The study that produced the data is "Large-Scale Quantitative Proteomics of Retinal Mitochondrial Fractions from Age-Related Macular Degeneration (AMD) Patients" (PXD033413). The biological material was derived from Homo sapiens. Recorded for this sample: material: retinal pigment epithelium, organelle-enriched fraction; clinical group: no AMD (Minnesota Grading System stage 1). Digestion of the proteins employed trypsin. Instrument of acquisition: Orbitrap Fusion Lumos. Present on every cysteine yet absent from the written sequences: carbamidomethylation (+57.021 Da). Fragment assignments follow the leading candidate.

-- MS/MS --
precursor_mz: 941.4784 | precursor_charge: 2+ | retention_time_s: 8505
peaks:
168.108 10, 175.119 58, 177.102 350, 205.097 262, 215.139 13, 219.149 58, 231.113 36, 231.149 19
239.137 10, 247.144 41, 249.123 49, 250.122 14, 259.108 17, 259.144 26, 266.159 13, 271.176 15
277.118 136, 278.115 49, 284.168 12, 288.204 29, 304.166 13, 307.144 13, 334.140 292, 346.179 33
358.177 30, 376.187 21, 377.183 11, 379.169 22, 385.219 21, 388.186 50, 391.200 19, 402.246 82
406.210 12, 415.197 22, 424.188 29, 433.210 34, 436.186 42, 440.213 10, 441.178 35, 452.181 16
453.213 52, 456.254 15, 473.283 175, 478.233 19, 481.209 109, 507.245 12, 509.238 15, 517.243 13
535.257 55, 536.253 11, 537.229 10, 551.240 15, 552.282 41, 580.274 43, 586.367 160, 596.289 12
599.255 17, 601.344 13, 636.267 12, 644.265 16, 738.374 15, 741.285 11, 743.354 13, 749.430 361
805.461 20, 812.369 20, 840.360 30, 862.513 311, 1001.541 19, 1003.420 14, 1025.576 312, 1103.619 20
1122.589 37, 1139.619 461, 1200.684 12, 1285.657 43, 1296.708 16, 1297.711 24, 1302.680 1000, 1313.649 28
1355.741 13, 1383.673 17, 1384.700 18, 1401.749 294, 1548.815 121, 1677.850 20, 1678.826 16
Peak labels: 175.12 [y1] | 288.20 [y2] | 402.25 [y3] | 473.28 [y4] | 586.37 [y5] | 749.43 [y6] | 862.51 [y7] | 1025.58 [y8] | 1139.62 [y9] | 1302.68 [y10] | 1401.75 [y11] | 1548.82 [y12] | 1677.85 [y13] | 205.10 [b2] | 334.14 [b3] | 481.21 [b4] | 580.27 [b5] | 271.18 [y2-NH3] | 385.22 [y3-NH3] | 456.25 [y4-NH3] | 1122.59 [y9-NH3] | 1285.66 [y10-NH3] | 840.36 [b7-NH3] | 1003.42 [b8-NH3] | 177.10 [a2] | 453.21 [a4] | 552.28 [a5] | 219.15 [internal-FV-CO] | 247.14 [internal-FV] | 249.12 [internal-FE-CO] | 259.11 [internal-FE-H2O] | 277.12 [internal-FE] | 278.12 [internal-YN] | 358.18 [internal-EFV-H2O] | 376.19 [internal-EFV] | 377.18 [internal-VYN] | 391.20 [internal-NYL] | 424.19 [internal-FEF] | 441.18 [internal-YNY]
Possible sequences:
  GFEFVYNYLYLANLR 0.99
Monoisotopic mass: 1880.9461 Da
Error: -2.1 ppm
Matched intensity: 85%
Cleavages seen: 13 of 14
Protein match: Retinoid isomerohydrolase (RPE65, Q16518)
Location: 333-347
Species: Homo sapiens
Measured neutral mass: 1880.942 Da
Residues whose order the peaks leave open: G1-F2